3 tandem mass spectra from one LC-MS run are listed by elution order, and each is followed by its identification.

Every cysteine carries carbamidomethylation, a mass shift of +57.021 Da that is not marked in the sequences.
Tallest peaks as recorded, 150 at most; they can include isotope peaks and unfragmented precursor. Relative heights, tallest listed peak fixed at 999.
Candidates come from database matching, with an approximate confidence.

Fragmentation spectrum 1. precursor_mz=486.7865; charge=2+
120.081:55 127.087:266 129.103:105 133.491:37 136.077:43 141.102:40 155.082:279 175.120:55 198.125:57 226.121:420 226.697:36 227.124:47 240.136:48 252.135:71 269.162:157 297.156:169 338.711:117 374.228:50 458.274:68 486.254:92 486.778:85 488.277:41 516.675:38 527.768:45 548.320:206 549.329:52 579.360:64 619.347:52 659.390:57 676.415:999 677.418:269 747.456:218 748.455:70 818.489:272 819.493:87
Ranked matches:
#1 QPAKSWKK 0.85
Chemical formula: C45H73N13O11
Bond coverage: 3 of 7
Source protein: LOW QUALITY PROTEIN: regulation of nuclear pre-mRNA domain-containing protein 2 (RPRD2, A0ABM5F401)
Residues whose order the peaks leave open: Q1-P2, S5-K8
Peak annotations: 129.103 is y_1-H2O; 198.125 is a_2; 226.121 is b_2; 227.124 is b_2 13C; 269.162 is a_3; 297.156 is b_3; 338.711 is y_5++; 374.228 is y_6++; 548.320 is y_4; 659.390 is y_5-NH3; 676.415 is y_5; 677.418 is y_5 13C; 747.456 is y_6; 748.455 is y_6 13C

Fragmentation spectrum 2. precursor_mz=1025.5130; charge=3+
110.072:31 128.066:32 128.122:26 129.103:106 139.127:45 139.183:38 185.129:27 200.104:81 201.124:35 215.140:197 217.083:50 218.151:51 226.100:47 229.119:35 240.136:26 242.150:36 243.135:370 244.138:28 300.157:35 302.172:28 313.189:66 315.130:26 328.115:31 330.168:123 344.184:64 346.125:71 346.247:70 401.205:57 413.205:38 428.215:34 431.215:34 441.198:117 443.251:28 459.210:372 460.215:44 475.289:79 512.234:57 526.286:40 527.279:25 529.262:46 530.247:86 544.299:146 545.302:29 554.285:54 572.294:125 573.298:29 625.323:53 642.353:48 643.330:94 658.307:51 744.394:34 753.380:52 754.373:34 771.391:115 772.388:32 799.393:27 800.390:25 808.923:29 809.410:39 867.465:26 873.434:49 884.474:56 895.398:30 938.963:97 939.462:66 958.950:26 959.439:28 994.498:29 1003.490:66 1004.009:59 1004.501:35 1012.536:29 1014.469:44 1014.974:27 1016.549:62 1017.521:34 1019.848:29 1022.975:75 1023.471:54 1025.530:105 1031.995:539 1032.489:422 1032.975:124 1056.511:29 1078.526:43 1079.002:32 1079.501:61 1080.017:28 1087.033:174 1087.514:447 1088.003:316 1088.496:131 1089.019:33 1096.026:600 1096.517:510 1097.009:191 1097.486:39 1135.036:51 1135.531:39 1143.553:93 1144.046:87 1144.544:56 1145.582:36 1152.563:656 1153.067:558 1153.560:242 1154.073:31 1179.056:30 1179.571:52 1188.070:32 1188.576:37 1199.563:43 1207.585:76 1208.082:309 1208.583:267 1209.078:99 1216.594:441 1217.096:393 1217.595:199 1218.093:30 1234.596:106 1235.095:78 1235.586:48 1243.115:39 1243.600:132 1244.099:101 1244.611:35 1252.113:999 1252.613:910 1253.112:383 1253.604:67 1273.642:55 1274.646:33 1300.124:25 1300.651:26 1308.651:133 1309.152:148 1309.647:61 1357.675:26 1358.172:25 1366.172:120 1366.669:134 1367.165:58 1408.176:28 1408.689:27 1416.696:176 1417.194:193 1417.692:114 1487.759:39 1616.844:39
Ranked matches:
#1 LETDIAQIQGEMEETIQEARNAEEKAK 0.99
Chemical formula: C127H212N36O50S
Bond coverage: 20 of 26
Residues whose order the peaks leave open: L1-E2, T15-I16, A19-R20, N21-E23, A26-K27
Peak annotations: 129.103 is y_1-H2O; 185.129 is int(IA); 200.104 is int(AQ); 201.124 is y_2-NH3; 215.140 is a_2; 217.083 is int(TD); 218.151 is y_2; 229.119 is int(DI); 242.150 is int(QI); 243.135 is b_2; 244.138 is b_2 13C; 300.157 is int(DIA); 313.189 is int(IAQ); 315.130 is int(QGE); 328.115 is int(ETD-H2O); 330.168 is int(TDI); 344.184 is b_3; 346.125 is int(ETD); 346.247 is y_3; 401.205 is int(TDIA); 428.215 is int(DIAQ); 431.215 is a_4; 441.198 is b_4-H2O; 459.210 is b_4; 460.215 is b_4 13C; 475.289 is y_4; 544.299 is a_5; 545.302 is a_5 13C; 554.285 is b_5-H2O; 572.294 is b_5; 573.298 is b_5 13C; 625.323 is b_6-H2O; 643.330 is b_6; 744.394 is y_13++; 753.380 is b_7-H2O; 754.373 is b_7-NH3; 771.391 is b_7; 772.388 is b_7 13C; 808.923 is y_14++; 873.434 is y_15++; 884.474 is b_8; 938.963 is y_16++; 939.462 is y_16++ 13C; 1003.490 is y_17++; 1012.536 is b_9; 1016.549 is y_9; 1022.975 is y_18-H2O++; 1023.471 is y_18-H2O++ 13C; 1031.995 is y_18++; 1032.489 is y_18++ 13C; 1087.033 is y_19-H2O++; 1087.514 is y_19-NH3++; 1096.026 is y_19++; 1135.036 is b_20-NH3++; 1135.531 is b_20-NH3++ 13C; 1143.553 is b_20++; 1144.046 is b_20++ 13C; 1144.544 is b_20++ 13C2; 1145.582 is y_10; 1152.563 is y_20++; 1153.067 is y_20++ 13C; 1153.560 is y_20++ 13C2; 1207.585 is y_21-H2O++; 1208.082 is y_21-NH3++; 1208.583 is y_21-NH3++ 13C; 1209.078 is y_21-NH3++ 13C2; 1216.594 is y_21++; 1217.096 is y_21++ 13C; 1217.595 is y_21++ 13C2; 1218.093 is y_21++ 13C3; 1243.115 is y_22-H2O++; 1243.600 is y_22-NH3++; 1244.099 is y_22-NH3++ 13C; 1244.611 is y_22-NH3++ 13C2; 1252.113 is y_22++; 1252.613 is y_22++ 13C; 1253.112 is y_22++ 13C2; 1253.604 is y_22++ 13C3; 1273.642 is y_11; 1274.646 is y_11 13C; 1300.124 is y_23-NH3++; 1308.651 is y_23++; 1309.152 is y_23++ 13C; 1309.647 is y_23++ 13C2; 1357.675 is y_24-NH3++; 1358.172 is y_24-NH3++ 13C; 1366.172 is y_24++; 1366.669 is y_24++ 13C; 1367.165 is y_24++ 13C2; 1408.176 is y_25-NH3++; 1408.689 is y_25-NH3++ 13C; 1416.696 is y_25++; 1417.194 is y_25++ 13C; 1417.692 is y_25++ 13C2; 1616.844 is y_14

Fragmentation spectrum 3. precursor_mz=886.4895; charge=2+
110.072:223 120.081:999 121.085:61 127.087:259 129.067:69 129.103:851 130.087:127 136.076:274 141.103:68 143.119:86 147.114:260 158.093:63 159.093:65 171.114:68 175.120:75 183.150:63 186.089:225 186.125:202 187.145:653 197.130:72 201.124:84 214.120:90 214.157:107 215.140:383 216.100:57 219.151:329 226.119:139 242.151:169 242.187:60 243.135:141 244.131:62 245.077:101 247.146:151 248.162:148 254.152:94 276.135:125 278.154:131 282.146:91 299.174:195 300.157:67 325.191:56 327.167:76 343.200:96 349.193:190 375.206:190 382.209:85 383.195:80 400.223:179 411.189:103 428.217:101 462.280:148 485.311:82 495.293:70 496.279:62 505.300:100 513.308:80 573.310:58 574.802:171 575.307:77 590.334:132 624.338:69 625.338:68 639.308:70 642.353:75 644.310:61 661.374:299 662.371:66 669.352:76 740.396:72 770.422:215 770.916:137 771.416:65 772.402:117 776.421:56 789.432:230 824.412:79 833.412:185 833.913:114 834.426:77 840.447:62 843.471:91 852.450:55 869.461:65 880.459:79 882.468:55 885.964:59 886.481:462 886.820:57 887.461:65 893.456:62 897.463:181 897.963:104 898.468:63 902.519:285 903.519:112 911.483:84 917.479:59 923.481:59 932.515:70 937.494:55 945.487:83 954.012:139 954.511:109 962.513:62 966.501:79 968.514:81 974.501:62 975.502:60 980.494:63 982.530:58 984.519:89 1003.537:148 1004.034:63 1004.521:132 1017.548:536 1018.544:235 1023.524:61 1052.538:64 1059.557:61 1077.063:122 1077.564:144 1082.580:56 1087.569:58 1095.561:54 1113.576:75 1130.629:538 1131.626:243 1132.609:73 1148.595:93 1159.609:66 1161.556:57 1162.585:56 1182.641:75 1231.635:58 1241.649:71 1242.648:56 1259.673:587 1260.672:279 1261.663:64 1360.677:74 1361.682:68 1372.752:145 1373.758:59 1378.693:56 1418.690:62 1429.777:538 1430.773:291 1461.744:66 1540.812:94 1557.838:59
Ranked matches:
#1 TLQGLELDLQAQLAMK 0.99
Chemical formula: C77H134N20O25S
Bond coverage: 14 of 15
Source protein: IF rod domain-containing protein (LOC110074871, A0ABM5GM12)
Residues whose order the peaks leave open: T1-L2
Peak annotations: 129.103 is y_1-H2O; 130.087 is y_1-NH3; 143.119 is int(GL-CO); 147.114 is y_1; 158.093 is int(QG-CO); 171.114 is int(GL); 186.089 is int(QG); 187.145 is a_2; 197.130 is b_2-H2O; 214.157 is int(LQ-CO); 215.140 is b_2; 242.151 is int(LQ); 243.135 is int(LE); 278.154 is y_2; 282.146 is int(GLE-H2O); 299.174 is int(LQG); 300.157 is int(GLE); 325.191 is b_3-H2O; 343.200 is b_3; 349.193 is y_3; 382.209 is b_4-H2O; 383.195 is b_4-NH3; 400.223 is b_4; 428.217 is int(QGLE); 462.280 is y_4; 485.311 is a_5; 495.293 is b_5-H2O; 496.279 is b_5-NH3; 513.308 is b_5; 573.310 is y_5-NH3; 590.334 is y_5; 624.338 is b_6-H2O; 642.353 is b_6; 661.374 is y_6; 662.371 is y_6 13C; 770.422 is y_14-H2O++; 772.402 is y_7-NH3; 789.432 is y_7; 852.450 is b_8-H2O; 902.519 is y_8; 903.519 is y_8 13C; 1017.548 is y_9; 1018.544 is y_9 13C; 1130.629 is y_10; 1131.626 is y_10 13C; 1182.641 is b_11; 1241.649 is y_11-H2O; 1242.648 is y_11-H2O 13C; 1259.673 is y_11; 1260.672 is y_11 13C; 1372.752 is y_12; 1373.758 is y_12 13C; 1429.777 is y_13; 1430.773 is y_13 13C; 1540.812 is y_14-NH3; 1557.838 is y_14

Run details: Organisms in this study: Anolis carolinensis and Pogona vitticeps. Experimental condition: material: back skin. Enzymatic digestion was performed using trypsin. Fragment spectra were generated by HCD and measured on Orbitrap Exploris 480.